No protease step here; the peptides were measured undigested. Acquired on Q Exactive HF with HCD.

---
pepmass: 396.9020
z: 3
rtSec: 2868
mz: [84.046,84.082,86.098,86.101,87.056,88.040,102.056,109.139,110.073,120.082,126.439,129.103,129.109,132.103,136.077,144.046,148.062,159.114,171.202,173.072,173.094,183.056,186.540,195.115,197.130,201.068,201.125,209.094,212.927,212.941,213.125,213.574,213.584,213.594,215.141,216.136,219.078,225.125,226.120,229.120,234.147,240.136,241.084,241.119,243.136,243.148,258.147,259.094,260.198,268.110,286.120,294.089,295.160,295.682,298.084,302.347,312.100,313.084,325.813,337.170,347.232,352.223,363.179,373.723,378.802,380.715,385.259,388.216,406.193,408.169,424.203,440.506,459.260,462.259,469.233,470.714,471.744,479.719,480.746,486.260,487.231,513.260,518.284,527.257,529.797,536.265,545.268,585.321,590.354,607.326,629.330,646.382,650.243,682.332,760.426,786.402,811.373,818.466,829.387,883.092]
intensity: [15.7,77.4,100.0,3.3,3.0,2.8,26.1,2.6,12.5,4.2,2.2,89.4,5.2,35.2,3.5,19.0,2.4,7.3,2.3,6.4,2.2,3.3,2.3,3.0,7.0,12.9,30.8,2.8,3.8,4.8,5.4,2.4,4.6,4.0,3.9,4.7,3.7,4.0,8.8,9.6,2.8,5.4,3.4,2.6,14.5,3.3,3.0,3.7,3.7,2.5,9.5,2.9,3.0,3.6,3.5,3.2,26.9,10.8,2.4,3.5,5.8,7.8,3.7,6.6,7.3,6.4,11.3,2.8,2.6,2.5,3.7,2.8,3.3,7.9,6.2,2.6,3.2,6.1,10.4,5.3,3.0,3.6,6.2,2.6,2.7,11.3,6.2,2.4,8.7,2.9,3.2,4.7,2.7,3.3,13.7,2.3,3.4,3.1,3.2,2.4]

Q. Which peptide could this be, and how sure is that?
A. KELDIKDSKL - near certain

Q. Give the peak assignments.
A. 84.046 = immonium E-H2O, 84.082 = immonium K-NH3, 86.098 = immonium L/I, 88.040 = immonium D, 102.056 = immonium E, 132.103 = y1, 240.136 = b2-H2O, 241.119 = b2-NH3, 258.147 = b2, 260.198 = y2, 295.682 = y5++, 347.232 = y3, 352.223 = y6++, 459.260 = int KDSK, 462.259 = y4, 469.233 = b4-NH3, 486.260 = b4, 590.354 = y5, 818.466 = y7

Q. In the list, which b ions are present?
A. b2 and b4.

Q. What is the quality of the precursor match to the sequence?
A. +6.7 ppm, based on a calculated m/z of 396.8993.

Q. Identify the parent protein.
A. ERC protein 2 (ERC2, O15083), residues 166 to 175.